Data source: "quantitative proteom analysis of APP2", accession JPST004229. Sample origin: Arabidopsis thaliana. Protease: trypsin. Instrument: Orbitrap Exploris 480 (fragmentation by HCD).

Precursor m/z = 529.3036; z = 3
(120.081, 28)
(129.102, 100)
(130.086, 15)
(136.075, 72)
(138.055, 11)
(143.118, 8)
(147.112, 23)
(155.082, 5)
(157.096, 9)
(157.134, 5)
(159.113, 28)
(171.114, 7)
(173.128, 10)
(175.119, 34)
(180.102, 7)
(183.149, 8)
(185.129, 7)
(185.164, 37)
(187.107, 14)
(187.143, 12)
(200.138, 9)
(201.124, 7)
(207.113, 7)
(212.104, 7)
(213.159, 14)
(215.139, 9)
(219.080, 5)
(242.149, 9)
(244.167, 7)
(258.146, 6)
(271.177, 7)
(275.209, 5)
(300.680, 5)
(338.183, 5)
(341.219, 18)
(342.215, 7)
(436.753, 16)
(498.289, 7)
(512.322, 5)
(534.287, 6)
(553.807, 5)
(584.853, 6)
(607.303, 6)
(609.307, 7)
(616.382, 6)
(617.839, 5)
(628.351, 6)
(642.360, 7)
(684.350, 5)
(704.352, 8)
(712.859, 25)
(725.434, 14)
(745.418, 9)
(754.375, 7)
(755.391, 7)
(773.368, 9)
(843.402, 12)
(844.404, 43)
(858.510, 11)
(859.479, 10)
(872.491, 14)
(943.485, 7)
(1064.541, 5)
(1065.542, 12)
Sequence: AM[Oxidation]AKPIVGADKDLLK - 0.90
Mods: oxidation on M2; Precursor mass error: -1.2 ppm; Intensity explained: 22%; Cleavages seen: 6 of 14; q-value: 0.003; Residues the ladder does not order: A1-M2, A3-K4, P5-I6, G8-D12
Matched peaks: y1-H2O = 129.102, y1-NH3 = 130.086, y1 = 147.112, b2-CH4SO = 155.082, y3++ = 187.143, b2 = 219.080, y11++ = 584.853, b6 = 628.351, y8 = 859.479
Likely interfering peptide: GVTLM[Oxidation]PNVGYGSDKK, 3+, precursor 527.94. Ions: b2 = 157.096, b3 = 258.146, y2 = 275.209, y5 = 534.287, y7 = 754.375, y10 = 1064.541